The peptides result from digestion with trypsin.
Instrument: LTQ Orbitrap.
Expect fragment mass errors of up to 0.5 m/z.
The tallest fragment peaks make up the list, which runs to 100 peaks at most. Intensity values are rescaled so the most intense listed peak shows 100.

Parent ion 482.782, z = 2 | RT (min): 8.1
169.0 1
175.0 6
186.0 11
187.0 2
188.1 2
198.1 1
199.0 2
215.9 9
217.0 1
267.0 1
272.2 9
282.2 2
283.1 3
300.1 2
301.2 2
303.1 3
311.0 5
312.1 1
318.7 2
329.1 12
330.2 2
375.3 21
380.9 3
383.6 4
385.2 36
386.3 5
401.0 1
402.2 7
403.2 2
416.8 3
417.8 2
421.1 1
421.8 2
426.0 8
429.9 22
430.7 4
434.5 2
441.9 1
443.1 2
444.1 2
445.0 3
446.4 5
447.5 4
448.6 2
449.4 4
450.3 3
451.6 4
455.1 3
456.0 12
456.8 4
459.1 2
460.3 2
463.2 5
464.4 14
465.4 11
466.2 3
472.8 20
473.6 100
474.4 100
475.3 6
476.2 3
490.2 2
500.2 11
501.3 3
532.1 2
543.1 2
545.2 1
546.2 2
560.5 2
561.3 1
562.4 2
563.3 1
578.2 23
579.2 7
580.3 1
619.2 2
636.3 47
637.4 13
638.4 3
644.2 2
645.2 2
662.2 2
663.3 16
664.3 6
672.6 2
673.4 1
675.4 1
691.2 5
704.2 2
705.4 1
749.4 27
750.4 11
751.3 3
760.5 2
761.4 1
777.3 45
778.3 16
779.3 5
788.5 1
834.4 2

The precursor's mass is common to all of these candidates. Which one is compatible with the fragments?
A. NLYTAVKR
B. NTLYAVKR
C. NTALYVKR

The answer is B. Matched b and y ions per candidate: 7 for A, 13 for B and 10 for C.

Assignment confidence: 99%
Matched peaks: 175.0 y1, 188.1 a2, 199.0 b2-NH3, 215.9 b2, 301.2 a3, 303.1 y2, 311.0 b3-H2O, 329.1 b3, 375.3 y6 2+, 385.2 y3-NH3, 386.3 y3-NH3 isotope, 402.2 y3, 403.2 y3 isotope, 426.0 y7 2+, 473.6 precursor-H2O 2+, 636.3 y5, 637.4 y5 isotope, 644.2 b6-H2O, 662.2 b6, 749.4 y6, 750.4 y6 isotope